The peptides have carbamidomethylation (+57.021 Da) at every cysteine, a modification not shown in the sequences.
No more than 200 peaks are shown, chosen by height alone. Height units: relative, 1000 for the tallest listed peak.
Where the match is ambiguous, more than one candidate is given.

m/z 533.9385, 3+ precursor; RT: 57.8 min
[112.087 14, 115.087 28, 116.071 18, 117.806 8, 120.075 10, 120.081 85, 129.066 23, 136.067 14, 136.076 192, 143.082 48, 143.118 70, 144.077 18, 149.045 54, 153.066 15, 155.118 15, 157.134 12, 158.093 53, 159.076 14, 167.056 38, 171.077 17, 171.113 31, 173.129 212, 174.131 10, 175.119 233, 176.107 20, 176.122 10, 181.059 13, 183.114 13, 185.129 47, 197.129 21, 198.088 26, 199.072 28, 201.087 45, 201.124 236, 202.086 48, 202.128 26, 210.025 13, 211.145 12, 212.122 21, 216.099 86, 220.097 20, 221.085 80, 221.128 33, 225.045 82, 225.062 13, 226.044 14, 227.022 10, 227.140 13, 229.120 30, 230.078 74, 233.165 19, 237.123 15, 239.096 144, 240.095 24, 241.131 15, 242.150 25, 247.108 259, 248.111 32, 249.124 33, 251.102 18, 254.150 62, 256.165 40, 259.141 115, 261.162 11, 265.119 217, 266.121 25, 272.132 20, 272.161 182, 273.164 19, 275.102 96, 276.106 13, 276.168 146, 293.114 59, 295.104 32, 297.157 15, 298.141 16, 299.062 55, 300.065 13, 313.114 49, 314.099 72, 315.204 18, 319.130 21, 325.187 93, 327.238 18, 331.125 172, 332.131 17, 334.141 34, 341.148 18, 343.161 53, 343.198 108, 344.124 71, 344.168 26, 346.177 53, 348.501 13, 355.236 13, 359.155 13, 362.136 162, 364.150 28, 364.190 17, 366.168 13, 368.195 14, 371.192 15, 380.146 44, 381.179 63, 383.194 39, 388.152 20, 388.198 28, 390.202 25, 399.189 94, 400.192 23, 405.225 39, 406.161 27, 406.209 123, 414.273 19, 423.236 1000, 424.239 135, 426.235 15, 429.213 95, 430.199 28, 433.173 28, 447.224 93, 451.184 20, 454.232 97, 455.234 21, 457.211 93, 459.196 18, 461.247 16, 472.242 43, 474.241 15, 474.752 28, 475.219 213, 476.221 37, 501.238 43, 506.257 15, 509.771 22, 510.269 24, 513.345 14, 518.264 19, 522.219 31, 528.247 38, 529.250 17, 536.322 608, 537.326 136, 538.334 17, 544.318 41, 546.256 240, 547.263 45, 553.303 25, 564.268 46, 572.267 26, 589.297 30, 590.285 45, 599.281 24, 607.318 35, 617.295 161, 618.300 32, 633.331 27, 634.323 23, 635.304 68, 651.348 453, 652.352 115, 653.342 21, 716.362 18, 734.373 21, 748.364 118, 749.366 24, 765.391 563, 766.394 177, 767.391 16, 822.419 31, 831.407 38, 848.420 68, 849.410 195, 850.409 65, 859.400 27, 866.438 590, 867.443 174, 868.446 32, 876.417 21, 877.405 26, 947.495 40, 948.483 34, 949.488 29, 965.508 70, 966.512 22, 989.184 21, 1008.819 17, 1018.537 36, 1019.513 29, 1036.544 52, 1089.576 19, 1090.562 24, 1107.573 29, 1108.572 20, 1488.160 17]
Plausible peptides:
* EYSLAAVTNDIFTR (confidence 99%)
Mods: none; Molecular formula: C71H110N18O24; Calculated mass: 1598.7940 Da; Explained intensity: 74%; Bond coverage: 12 of 13; Protein: CobW/HypB/UreG nucleotide-binding domain-containing protein (FUG_LOCUS72893, A0A2H3GDX8); Location: 66-79; Protein's organism: Gibberella zeae; Measured neutral mass: 1598.794 Da; Residues the ladder does not order: E1-Y2
Peak labels:
y3: 423.236
y4: 536.322
y7: 866.438
y6: 765.391
y5: 651.348
b5-18: 546.256
internal SL: 201.124
y1: 175.119
a2: 265.119
b4-18: 475.219
internal SL-28: 173.129
y7-17: 849.410
immonium Y: 136.076
internal SLA: 272.161
y6 M+1: 766.394
y7 M+1: 867.443
internal TND: 331.125
b3-18: 362.136
b6-18: 617.295
y2: 276.168
y4 M+1: 537.326
y3 M+1: 424.239
y3-17: 406.209
y6-17: 748.364
y2-17: 259.141
y5 M+1: 652.352
internal SLAA: 343.198
b2-18: 275.102
internal TN: 216.099
immonium F: 120.081
internal ND: 230.078
internal AV-28: 143.118
y8: 965.508
y7-18: 848.420
b6: 635.304
y7-17 M+1: 850.409
internal SLA-18: 254.150
b2: 293.114
y1-17: 158.093
internal YSL-18: 346.177
internal NDI: 343.161
y9: 1036.544
internal TND-18: 313.114
internal AA: 143.082
internal LA: 185.129
b5: 564.268
b5-18 M+1: 547.263
b3: 380.146
y8-18: 947.495
internal LAA: 256.165
y3-18: 405.225
b4-18 M+1: 476.221
y9-18: 1018.537
y8-17: 948.483
internal FT-28: 221.128
internal FT: 249.124
b6-18 M+1: 618.300
y7 M+2: 868.446
internal AV: 171.113
internal DI: 229.120
y10: 1107.573
y9-17: 1019.513
y8-17 M+1: 949.488
internal AA-28: 115.087
y5-18: 633.331
internal SL M+1: 202.128
internal TN-18: 198.088
internal NDI M+1: 344.168
a2 M+1: 266.121
internal AAV: 242.150
y9-18^2 M+1: 510.269
y10-17: 1090.562
y6-17 M+1: 749.366
y5-17: 634.323
y9-18^2: 509.771
y8 M+1: 966.512
b7: 734.373
y3^2: 212.122
y10 M+1: 1108.572
internal SLA M+1: 273.164
internal IF-28: 233.165
y10-18: 1089.576
b7-18: 716.362
internal YS: 251.102
internal TND M+1: 332.131
y4 M+2: 538.334
internal YSL: 364.190
y6 M+2: 767.391
immonium R-17: 112.087
internal LAAV: 355.236
b2-18 M+1: 276.106
internal SL-18: 183.114
internal LA-28: 157.134
internal IF: 261.162
internal SL-28 M+1: 174.131
y1 M+1: 176.122

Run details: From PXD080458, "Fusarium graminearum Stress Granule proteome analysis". The biological source of the sample is Fusarium graminearum. Conditions of this sample: extract: stress granule-enriched fraction. Peptides were generated by digestion with trypsin. These spectra were measured on Q Exactive.